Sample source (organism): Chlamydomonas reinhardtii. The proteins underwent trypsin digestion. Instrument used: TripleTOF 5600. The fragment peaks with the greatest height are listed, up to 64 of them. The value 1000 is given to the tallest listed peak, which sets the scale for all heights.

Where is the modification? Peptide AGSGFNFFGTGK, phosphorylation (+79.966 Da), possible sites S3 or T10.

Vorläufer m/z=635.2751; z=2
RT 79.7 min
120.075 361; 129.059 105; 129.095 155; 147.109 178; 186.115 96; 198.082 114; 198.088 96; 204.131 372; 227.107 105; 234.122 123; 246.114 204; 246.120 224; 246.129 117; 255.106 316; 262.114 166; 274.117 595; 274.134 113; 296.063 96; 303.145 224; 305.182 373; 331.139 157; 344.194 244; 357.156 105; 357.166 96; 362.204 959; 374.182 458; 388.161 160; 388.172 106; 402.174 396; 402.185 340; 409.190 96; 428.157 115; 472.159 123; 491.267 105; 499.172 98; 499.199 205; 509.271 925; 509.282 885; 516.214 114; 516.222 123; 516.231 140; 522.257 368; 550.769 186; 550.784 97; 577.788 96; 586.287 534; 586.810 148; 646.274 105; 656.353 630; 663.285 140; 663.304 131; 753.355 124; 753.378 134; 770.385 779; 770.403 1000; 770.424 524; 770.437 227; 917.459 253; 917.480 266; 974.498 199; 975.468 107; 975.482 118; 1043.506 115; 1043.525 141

Assigned site S3: AGS(ph)GFNFFGTGK. Looking at y4 at 362.204, y5 at 509.271 and y7 at 770.385, the match is with S3, not with T10.

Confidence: 0.99
Fragment assignments:
ion	m/z
b3-H3PO4	198.088
y2	204.131
b4-H3PO4	255.106
b3	296.063
y3	305.182
y4-H2O	344.194
y4	362.204
b5-H3PO4	402.174
int FNF	409.190
y5-H2O	491.267
y5	509.271
b6-H3PO4	516.222
y10-H3PO4(2+)	522.257
y11-H3PO4(2+)	550.769
precursor-H3PO4(2+)	586.287
y6	656.353
b7-H3PO4	663.285
y7-NH3	753.355
y7	770.385
y8	917.459
y10-H3PO4	1043.506